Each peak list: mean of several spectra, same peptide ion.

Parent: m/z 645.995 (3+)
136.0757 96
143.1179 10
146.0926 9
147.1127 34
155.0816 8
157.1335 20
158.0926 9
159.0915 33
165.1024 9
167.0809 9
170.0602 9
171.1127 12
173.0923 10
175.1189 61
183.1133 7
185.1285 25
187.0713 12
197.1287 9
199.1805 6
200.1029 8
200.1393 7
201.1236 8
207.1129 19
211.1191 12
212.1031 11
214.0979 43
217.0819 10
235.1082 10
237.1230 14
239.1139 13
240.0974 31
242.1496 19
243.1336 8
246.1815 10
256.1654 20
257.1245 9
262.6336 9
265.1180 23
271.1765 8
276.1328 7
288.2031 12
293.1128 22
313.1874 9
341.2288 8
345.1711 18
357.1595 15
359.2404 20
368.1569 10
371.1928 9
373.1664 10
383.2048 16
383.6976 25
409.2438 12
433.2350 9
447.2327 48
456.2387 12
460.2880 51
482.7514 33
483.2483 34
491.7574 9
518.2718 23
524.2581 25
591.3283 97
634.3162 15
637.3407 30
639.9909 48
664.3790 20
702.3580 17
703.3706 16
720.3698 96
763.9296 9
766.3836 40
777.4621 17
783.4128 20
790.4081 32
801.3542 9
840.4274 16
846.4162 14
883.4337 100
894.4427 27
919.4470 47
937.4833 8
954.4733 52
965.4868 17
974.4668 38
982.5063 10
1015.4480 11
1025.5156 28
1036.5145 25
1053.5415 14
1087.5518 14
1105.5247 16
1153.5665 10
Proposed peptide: QQQRLEQAAYEMTALR
Confidence in the match: high
Runners-up: nothing close
Modified residues: none
Molecular formula: C81H134N26O27S
Explained intensity: 67%
Bonds covered: 11 of 15
From protein: Probable protein adenylyltransferase Fic (fic, P20605)
Protein's organism: Escherichia coli
Stretches of unproven order: Q3-E6
Identified fragments:
136.0757	immonium Y
155.0816	internal TA-H2O
157.1335	internal AL-CO
158.0926	y1-NH3
173.0923	internal TA
175.1189	y1
185.1285	internal AL
200.1029	internal QA
207.1129	internal AY-CO
235.1082	internal AY
239.1139	b2-H2O
240.0974	b2-NH3
243.1336	internal LE
257.1245	b2
262.6336	b4-NH3 2+
265.1180	internal YE-CO
271.1765	y2-NH3
288.2031	y2
293.1128	internal YE
341.2288	y3-H2O
359.2404	y3
368.1569	b3-NH3
371.1928	internal LEQ
383.2048	b6-H2O 2+
383.6976	b6-NH3 2+
447.2327	b7-H2O 2+
456.2387	b7 2+
460.2880	y4
482.7514	b8-H2O 2+
483.2483	b8-NH3 2+
491.7574	b8 2+
518.2718	b9-H2O 2+
524.2581	b4-NH3
591.3283	y5
637.3407	b5-NH3
639.9909	precursor-H2O 3+
702.3580	y6-H2O
720.3698	y6
766.3836	b6-NH3
783.4128	b6
840.4274	y14 2+
883.4337	y7
894.4427	b7-NH3
954.4733	y8
965.4868	b8-NH3
982.5063	b8
1025.5156	y9
1036.5145	b9-NH3
1053.5415	b9
1153.5665	y10

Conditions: The sample originates from Escherichia coli. These are HCD spectra.